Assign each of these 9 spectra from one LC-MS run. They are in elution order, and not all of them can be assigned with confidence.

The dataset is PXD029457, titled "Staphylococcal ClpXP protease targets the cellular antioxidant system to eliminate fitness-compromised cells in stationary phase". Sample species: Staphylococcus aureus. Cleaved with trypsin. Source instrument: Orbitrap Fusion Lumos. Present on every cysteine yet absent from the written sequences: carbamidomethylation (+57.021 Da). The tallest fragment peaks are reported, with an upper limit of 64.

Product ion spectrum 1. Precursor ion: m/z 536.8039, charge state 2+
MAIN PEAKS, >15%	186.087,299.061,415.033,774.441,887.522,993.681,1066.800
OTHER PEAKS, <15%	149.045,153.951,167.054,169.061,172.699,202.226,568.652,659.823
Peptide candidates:
- GQINSELALK: 0.60
Assigned peaks:
774.441	y(7)
887.522	y(8)
186.087	b(2)
169.061	b(2)-17

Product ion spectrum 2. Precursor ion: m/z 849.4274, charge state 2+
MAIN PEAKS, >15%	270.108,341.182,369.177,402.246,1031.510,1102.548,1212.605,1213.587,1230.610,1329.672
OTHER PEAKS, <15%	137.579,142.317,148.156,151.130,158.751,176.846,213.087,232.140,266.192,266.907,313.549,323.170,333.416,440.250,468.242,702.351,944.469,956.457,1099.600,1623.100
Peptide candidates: unidentified

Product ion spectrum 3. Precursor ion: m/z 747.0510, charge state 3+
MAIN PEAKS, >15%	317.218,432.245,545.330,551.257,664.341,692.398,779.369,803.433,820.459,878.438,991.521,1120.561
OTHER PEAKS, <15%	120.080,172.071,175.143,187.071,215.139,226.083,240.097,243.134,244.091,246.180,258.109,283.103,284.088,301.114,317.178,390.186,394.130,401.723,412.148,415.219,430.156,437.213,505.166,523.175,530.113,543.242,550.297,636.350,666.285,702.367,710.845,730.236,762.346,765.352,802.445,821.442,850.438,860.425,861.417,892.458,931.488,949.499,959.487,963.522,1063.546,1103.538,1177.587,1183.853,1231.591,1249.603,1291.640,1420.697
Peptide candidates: not identified

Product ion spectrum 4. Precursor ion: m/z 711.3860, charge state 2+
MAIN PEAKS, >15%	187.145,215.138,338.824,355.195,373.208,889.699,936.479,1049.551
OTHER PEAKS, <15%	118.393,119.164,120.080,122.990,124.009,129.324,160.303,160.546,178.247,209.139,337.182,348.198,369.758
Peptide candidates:
- TTVANFKDILDGK: 0.25
Assigned peaks:
1049.551	y(9)
355.195	b(4)-18
373.208	b(4)
120.080	immonium F

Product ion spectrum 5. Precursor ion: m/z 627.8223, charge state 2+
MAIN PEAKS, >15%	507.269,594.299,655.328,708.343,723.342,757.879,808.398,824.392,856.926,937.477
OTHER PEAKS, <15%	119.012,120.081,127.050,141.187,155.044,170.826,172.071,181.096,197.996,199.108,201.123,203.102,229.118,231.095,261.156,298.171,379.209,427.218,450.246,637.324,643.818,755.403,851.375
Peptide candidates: none found

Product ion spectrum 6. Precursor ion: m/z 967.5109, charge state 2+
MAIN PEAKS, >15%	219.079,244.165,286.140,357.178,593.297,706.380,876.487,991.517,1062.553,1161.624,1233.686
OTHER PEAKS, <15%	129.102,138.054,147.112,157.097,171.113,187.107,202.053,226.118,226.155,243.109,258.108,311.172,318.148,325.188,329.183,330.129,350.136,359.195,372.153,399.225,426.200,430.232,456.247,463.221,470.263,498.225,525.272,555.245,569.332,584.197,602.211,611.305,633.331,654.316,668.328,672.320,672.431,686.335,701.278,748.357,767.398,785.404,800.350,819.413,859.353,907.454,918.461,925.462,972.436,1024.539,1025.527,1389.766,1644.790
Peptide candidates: unassigned
Several fragments fit a peptide of similar m/z: GVSVEAELGTVGGQEDDVVADGIIYADPK (3+), giving y(1) 147.112, b(2) 157.097, y(2) 244.165, y(3) 359.195, y(4) 430.232, y(5) 593.297, b(7) 672.320, y(6) 706.380, b(8) 785.404, y(8) 876.487, y(10) 1062.553

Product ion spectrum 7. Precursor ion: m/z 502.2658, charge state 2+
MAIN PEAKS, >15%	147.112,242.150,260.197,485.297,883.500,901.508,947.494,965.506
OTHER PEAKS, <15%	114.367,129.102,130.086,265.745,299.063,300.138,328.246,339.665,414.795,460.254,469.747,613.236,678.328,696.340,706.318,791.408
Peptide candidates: not identified

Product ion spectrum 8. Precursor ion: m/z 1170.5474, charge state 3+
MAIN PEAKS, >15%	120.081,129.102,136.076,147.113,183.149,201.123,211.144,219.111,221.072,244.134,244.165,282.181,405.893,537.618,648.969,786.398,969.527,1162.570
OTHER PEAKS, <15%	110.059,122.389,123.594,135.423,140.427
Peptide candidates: not identified

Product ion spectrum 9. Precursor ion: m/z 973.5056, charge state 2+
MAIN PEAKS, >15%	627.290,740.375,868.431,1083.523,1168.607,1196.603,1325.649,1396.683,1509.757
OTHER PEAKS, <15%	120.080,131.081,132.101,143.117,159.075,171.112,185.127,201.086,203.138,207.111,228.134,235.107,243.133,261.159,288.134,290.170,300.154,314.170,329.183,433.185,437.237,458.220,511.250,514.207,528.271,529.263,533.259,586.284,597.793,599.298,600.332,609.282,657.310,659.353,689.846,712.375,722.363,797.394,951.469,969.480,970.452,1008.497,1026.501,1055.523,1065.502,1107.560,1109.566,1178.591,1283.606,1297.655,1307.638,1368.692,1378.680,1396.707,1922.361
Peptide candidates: not identified